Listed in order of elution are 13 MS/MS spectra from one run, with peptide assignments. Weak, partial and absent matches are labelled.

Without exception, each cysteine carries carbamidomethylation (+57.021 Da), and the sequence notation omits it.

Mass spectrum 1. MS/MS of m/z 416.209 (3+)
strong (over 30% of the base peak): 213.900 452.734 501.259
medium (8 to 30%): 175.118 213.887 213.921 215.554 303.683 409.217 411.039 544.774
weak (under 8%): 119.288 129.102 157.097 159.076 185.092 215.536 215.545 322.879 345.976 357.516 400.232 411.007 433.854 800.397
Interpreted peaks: {"175.12": "y1", "400.23": "y3", "409.22": "y7++", "452.73": "y8++", "501.26": "y9++", "544.77": "y10++", "159.08": "b2", "800.40": "y7-NH3"}
Possible sequences:
- GTSPSSSSRPQR [very strong, 99%]
Theoretical neutral mass: 1245.6062 Da
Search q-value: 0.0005
Residues the ladder does not order: G1-T2, S6-R9, P10-Q11

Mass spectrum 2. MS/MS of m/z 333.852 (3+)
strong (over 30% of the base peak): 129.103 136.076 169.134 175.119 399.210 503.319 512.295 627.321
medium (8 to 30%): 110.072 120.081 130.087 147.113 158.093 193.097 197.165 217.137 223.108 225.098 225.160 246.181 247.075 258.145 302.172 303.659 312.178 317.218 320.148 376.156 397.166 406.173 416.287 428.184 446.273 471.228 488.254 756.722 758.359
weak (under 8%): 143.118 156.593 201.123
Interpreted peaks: {"175.12": "y1", "312.18": "y2", "156.59": "y2++", "399.21": "y3", "512.30": "y4", "627.32": "y5", "758.36": "y6", "488.25": "b4", "158.09": "y1-NH3", "225.16": "b2-NH3", "471.23": "b4-NH3", "110.07": "immonium H"}
Possible sequences:
- KLMDLSHR [very strong, 99%]
Theoretical neutral mass: 998.5331 Da
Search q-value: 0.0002
Residues the ladder does not order: K1-L2

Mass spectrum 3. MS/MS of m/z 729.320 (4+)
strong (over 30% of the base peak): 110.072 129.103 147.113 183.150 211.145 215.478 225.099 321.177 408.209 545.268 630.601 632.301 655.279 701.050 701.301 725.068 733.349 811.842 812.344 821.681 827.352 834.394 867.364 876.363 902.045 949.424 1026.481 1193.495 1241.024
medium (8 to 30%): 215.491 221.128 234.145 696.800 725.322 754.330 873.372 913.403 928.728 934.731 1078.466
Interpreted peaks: {"147.11": "y1", "234.15": "y2", "321.18": "y3", "408.21": "y4", "545.27": "y5", "632.30": "y6", "733.35": "y7", "834.39": "y8", "949.42": "y9", "1078.47": "y10", "1193.50": "y11", "754.33": "y14++", "811.84": "y15++", "876.36": "y16++", "827.35": "y22+++", "902.05": "y24+++", "701.05": "y25++++", "211.15": "b2", "1026.48": "b9", "129.10": "y1-H2O", "867.36": "y16-H2O++", "183.15": "a2", "725.07": "parent-NH3++++", "225.10": "internal SH", "110.07": "immonium H", "701.30": "y25++++ isotope", "725.32": "parent-NH3++++ isotope", "812.34": "y15++ isotope"}
Possible sequences:
- LPSHSFEIDHEDADKDEDTTSHSSSK [very strong, 98%]
Theoretical neutral mass: 2913.2537 Da
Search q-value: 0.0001
Residues the ladder does not order: S3-H4, S5-D9, A13-K15

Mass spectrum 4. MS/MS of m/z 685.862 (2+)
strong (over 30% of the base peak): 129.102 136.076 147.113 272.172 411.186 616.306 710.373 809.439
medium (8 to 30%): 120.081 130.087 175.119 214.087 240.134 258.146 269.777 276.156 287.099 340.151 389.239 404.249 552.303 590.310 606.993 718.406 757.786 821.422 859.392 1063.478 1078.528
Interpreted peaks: {"147.11": "y1", "276.16": "y2", "404.25": "y3", "590.31": "y5", "718.41": "y6", "340.15": "b3", "411.19": "b4", "129.10": "y1-H2O", "130.09": "y1-NH3", "258.15": "y2-H2O", "1078.53": "b10-NH3"}
Possible sequences:
- [Gln->pyro-Glu]-QLDAEIKADKEK [very strong, 99%]
Theoretical neutral mass: 1369.7089 Da
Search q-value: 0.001
Residues the ladder does not order: Q1-D3, E5-I6, A8-D9

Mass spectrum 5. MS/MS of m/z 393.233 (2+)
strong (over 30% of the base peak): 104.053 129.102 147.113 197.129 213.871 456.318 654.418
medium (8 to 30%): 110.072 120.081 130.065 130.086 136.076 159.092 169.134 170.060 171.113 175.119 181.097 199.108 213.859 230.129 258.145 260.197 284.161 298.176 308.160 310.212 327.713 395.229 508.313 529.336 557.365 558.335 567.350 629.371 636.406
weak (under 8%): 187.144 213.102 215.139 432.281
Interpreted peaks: {"147.11": "y1", "260.20": "y2", "456.32": "y4", "557.37": "y5", "654.42": "y6", "327.71": "y6++", "129.10": "y1-H2O", "130.09": "y1-NH3", "636.41": "y6-H2O", "169.13": "internal PV-CO", "171.11": "internal PT-CO", "181.10": "internal PT-H2O", "197.13": "internal PV", "199.11": "internal PT", "298.18": "internal TPV", "310.21": "internal PVI", "395.23": "internal PTPV", "508.31": "internal PTPVI", "104.05": "immonium M"}
Possible sequences:
- MPTPVIK [very strong, 99%]
Theoretical neutral mass: 784.4517 Da
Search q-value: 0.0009
Residues the ladder does not order: P4-V5

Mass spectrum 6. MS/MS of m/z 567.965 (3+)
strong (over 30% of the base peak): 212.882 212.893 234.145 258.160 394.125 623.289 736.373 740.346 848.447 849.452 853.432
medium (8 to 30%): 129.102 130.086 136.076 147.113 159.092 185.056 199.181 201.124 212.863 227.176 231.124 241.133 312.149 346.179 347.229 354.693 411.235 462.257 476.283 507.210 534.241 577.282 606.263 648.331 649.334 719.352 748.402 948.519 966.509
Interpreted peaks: {"147.11": "y1", "234.15": "y2", "347.23": "y3", "462.26": "y4", "577.28": "y5", "740.35": "y6", "853.43": "y7", "966.51": "y8", "623.29": "b6", "312.15": "b6++", "736.37": "b7", "849.45": "b8", "129.10": "y1-H2O", "130.09": "y1-NH3", "534.24": "b5-H2O", "606.26": "b6-NH3", "719.35": "b7-NH3", "199.18": "internal LI-CO", "201.12": "internal LS", "227.18": "internal LI", "394.13": "internal YDD", "507.21": "internal IYDD", "136.08": "immonium Y"}
Possible sequences:
- DNGKHALIIYDDLSK [very strong, 99%]
Theoretical neutral mass: 1700.8733 Da
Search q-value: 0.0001
Residues the ladder does not order: D1-A6

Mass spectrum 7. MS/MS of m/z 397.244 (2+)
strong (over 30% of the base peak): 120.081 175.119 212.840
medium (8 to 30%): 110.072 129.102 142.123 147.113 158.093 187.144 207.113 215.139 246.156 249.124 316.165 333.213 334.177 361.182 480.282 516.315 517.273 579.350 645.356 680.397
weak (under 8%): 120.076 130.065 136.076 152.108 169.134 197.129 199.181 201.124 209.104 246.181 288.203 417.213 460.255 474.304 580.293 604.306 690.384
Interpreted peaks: {"147.11": "y1", "246.18": "y2", "333.21": "y3", "480.28": "y4", "579.35": "y5", "680.40": "y6", "215.14": "b2", "129.10": "y1-H2O", "197.13": "b2-H2O", "187.14": "a2", "201.12": "internal TV", "316.17": "internal VFS-H2O", "334.18": "internal VFS", "120.08": "immonium F"}
Possible sequences:
- LTVFSVK [very strong, 99%]
Theoretical neutral mass: 792.4745 Da
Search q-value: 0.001
Residues the ladder does not order: none

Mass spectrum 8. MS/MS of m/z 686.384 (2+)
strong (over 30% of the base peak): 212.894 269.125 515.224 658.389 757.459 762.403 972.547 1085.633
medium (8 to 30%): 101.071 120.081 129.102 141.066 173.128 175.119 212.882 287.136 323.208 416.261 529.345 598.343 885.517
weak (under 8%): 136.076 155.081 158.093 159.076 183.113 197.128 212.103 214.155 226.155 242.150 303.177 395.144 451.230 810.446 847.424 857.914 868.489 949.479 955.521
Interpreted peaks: {"175.12": "y1", "303.18": "y2", "416.26": "y3", "529.35": "y4", "658.39": "y5", "757.46": "y6", "885.52": "y7", "972.55": "y8", "1085.63": "y9", "159.08": "b2", "287.14": "b3", "158.09": "y1-NH3", "868.49": "y7-NH3", "955.52": "y8-NH3", "598.34": "y10-H2O++", "141.07": "b2-H2O", "269.13": "b3-H2O", "214.16": "internal QL-CO", "242.15": "internal QL", "101.07": "immonium Q"}
Possible sequences:
- GTQLSQVEILQR [very strong, 99%]
Theoretical neutral mass: 1370.7518 Da
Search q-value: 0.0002
Residues the ladder does not order: G1-T2

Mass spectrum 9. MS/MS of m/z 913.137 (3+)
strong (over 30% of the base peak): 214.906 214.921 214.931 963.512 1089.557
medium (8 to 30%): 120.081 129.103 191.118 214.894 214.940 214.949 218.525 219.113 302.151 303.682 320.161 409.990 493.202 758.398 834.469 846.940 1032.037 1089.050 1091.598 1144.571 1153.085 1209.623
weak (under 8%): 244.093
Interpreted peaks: {"834.47": "y8", "963.51": "y9", "1091.60": "y10", "846.94": "y16++", "1032.04": "y19++", "1089.05": "y20++", "1153.09": "y21++", "1209.62": "y22++", "219.11": "b2", "320.16": "b3", "1144.57": "y21-NH3++", "302.15": "b3-H2O", "191.12": "a2", "120.08": "immonium F", "1089.56": "y20++ isotope"}
Possible sequences:
- FATLQNELQSSLDAQKESTGVTTLR [strong, 90%]
Theoretical neutral mass: 2736.3930 Da
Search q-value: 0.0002
Residues the ladder does not order: F1-A2, E7-Q9, S10-Q15, S18-R25

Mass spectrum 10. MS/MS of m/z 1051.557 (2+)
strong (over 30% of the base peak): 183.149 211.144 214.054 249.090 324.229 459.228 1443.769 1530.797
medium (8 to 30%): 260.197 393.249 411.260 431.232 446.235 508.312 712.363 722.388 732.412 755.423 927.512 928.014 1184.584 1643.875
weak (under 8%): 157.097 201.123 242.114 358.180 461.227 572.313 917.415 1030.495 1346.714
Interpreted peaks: {"260.20": "y2", "732.41": "y6", "1346.71": "y12", "1443.77": "y13", "722.39": "y13++", "1530.80": "y14", "1643.88": "y15", "927.51": "y17++", "249.09": "b2", "459.23": "b4", "572.31": "b5", "508.31": "b5-CH4SO", "431.23": "a4", "183.15": "internal PI-CO", "201.12": "internal LS", "211.14": "internal PI", "242.11": "internal SPG", "324.23": "internal PIL", "358.18": "internal M[Oxidation]PI", "411.26": "internal PILS", "928.01": "y17++ isotope"}
Possible sequences:
- TM[Oxidation]PILSPGNTQTLTELELK [strong, 90%]
Theoretical neutral mass: 2101.0977 Da
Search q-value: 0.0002
Residues the ladder does not order: T1-M2, P3-I4, G8-L13, T14-E17, L18-K19

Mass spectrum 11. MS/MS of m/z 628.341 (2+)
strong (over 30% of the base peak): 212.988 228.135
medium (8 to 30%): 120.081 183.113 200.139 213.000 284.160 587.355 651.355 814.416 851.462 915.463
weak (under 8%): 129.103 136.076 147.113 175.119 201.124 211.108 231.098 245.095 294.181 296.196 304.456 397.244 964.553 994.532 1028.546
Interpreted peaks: {"147.11": "y1", "294.18": "y2", "651.36": "y5", "814.42": "y6", "915.46": "y7", "1028.55": "y8", "228.14": "b2", "129.10": "y1-H2O", "587.36": "y5-CH4SO", "851.46": "y7-CH4SO", "964.55": "y8-CH4SO", "211.11": "b2-NH3", "200.14": "a2", "245.10": "internal PM[Oxidation]", "120.08": "immonium F", "136.08": "immonium Y"}
Possible sequences:
- LNITYPM[Oxidation]LFK [very strong, 99%]
Theoretical neutral mass: 1254.6682 Da
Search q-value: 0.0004
Residues the ladder does not order: L1-N2, P6-L8

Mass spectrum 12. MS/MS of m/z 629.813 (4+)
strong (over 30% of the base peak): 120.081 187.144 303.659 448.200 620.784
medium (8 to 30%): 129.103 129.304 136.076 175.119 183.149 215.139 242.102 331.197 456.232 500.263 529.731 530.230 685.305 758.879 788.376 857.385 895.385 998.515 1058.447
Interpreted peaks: {"331.20": "y3", "788.38": "y7", "998.52": "y9", "895.39": "b7", "448.20": "b7++", "1058.45": "b8", "529.73": "b8++", "129.10": "y1-H2O", "620.78": "b10-H2O++", "120.08": "immonium F", "136.08": "immonium Y", "530.23": "b8++ isotope"}
Possible sequences:
- HREDIEDYISLFPLDDVQPSK [strong, 90%]
Theoretical neutral mass: 2515.2231 Da
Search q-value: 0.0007
Residues the ladder does not order: H1-D7, I9-F12, P13-L14, D15-Q18, P19-K21

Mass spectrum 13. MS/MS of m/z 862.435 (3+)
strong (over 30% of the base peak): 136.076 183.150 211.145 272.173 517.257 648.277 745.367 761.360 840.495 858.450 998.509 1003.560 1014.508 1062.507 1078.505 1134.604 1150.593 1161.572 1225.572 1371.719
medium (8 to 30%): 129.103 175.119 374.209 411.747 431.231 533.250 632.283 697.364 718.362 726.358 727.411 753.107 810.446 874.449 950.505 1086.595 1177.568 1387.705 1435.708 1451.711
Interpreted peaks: {"175.12": "y1", "272.17": "y2", "517.26": "y4", "632.28": "y5", "745.37": "y6", "858.45": "y7", "1062.51": "y9", "1225.57": "y10", "1435.71": "y12", "718.36": "y12++", "727.41": "b7", "840.50": "b8", "1003.56": "b9", "1150.59": "b10", "998.51": "y9-CH4SO", "1161.57": "y10-CH4SO", "1371.72": "y12-CH4SO", "411.75": "b8-H2O++", "1086.60": "b10-CH4SO", "183.15": "internal PL-CO", "211.15": "internal PL", "374.21": "internal PLY", "431.23": "internal PLYG", "136.08": "immonium Y"}
Possible sequences:
- KQAQIASLYM[Oxidation]PLYGM[Oxidation]LLDNMPR [moderate, 65%]
- KQAQIASLYM[Oxidation]PLYGMLLDNM[Oxidation]PR [very weak, 30%]
Positional isomers that this scan does not fully resolve.

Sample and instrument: Antibody cross-linked to CNBr-activated Sepharose 4B, pull-down from membrane or nuclear extracts; target band excised from Coomassie-stained SDS-PAGE, in-gel digested; LC-MS/MS on Q Exactive or LTQ Orbitrap Velos. Recorded for this sample: material: SDS-PAGE gel band of immunoprecipitate; treatment: immunoprecipitation with monoclonal antibody; extract: antibody pull-down, in-gel digest. The proteins had been digested by trypsin. Fragmentation method: HCD.